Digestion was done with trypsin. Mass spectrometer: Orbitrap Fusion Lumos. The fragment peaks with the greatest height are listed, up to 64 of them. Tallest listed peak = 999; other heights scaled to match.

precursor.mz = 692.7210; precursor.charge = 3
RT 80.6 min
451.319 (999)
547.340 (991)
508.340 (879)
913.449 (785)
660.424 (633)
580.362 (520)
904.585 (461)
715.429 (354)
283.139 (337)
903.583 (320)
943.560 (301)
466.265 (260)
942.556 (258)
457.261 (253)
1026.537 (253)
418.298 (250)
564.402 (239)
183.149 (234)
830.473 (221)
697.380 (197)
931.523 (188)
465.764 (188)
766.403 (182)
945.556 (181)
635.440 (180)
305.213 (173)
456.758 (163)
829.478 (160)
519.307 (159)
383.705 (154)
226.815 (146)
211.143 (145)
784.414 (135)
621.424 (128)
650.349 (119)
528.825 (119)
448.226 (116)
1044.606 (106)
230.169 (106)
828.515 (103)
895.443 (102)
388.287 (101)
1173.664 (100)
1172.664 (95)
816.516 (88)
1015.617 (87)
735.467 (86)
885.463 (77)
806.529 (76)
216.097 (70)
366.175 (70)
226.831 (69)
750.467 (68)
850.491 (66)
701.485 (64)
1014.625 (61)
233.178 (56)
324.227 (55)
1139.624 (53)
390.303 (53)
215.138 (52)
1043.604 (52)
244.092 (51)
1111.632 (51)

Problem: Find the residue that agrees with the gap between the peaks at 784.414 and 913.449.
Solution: The interval measures 129.035 and matches glutamate (E), residue mass 129.043.

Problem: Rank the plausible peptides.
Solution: (+304.21)-FSSASEILSDNLGK(+304.21)
Confidence in the match: 0.99
Competing matches: none in contention

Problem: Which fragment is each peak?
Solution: 305.213 -> tag ion | 451.319 -> y1+ | 508.340 -> y2+ | 621.424 -> y3+ | 697.380 -> b4+ | 735.467 -> y4+ | 766.403 -> b5-H2O+ | 784.414 -> b5+ | 850.491 -> y5+ | 885.463 -> a6+ | 895.443 -> b6-H2O+ | 913.449 -> b6+ | 1026.537 -> b7+ | 1111.632 -> a8+ | 1139.624 -> b8+
Looks chimeric with: (+304.21)-LEPANTLQPILEK(+304.21) (3+), giving 547.340 -> b2+ | 580.362 -> y2+ | 715.429 -> b4+ | 806.529 -> y4+ | 903.583 -> y5+ | 1043.604 -> b7+